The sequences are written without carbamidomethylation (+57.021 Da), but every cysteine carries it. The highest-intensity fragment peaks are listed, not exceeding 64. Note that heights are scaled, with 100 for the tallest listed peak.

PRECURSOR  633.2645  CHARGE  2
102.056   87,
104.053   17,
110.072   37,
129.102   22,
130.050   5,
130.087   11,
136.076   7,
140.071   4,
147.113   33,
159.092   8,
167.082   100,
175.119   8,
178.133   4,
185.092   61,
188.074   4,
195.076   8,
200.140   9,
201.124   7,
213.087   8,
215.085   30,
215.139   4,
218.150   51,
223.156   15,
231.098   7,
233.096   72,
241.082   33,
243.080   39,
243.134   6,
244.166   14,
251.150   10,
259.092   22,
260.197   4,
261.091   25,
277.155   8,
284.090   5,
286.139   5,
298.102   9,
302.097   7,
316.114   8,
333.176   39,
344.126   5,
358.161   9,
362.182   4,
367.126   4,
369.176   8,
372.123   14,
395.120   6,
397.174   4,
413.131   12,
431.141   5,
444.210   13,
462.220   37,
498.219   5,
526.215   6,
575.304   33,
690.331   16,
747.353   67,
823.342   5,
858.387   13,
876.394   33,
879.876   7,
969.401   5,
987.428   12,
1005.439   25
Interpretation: EMEEGDIEDAK
Chance of being right: 99%
Competing matches: n/a
Mods: none
Chemical formula: C50H80N12O24S
Matched intensity: 66%
Neutral mass: 1264.514 Da
Ion assignments:
102.056 → a1+
104.053 → immonium M
129.102 → y1-H2O+
130.087 → y1-NH3+
147.113 → y1+
200.140 → y2-H2O+
201.124 → y2-NH3+
215.139 → int IE-CO
218.150 → y2+
231.098 → int EE-CO
233.096 → a2+
241.082 → int EE-H2O
243.080 → b2-H2O+
243.134 → int IE
259.092 → int EE
261.091 → b2+
284.090 → int EGD-H2O
286.139 → int GDI
298.102 → int EEG-H2O
302.097 → int EGD
316.114 → int EEG
333.176 → y3+
358.161 → int DIE
372.123 → b3-H2O+
431.141 → int EEGD
444.210 → y4-H2O+
462.220 → y4+
575.304 → y5+
690.331 → y6+
747.353 → y7+
858.387 → y8-H2O+
876.394 → y8+
987.428 → y9-H2O+
1005.439 → y9+

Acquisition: Proteins were cut into peptides with trypsin. Which fragmentation method? HCD.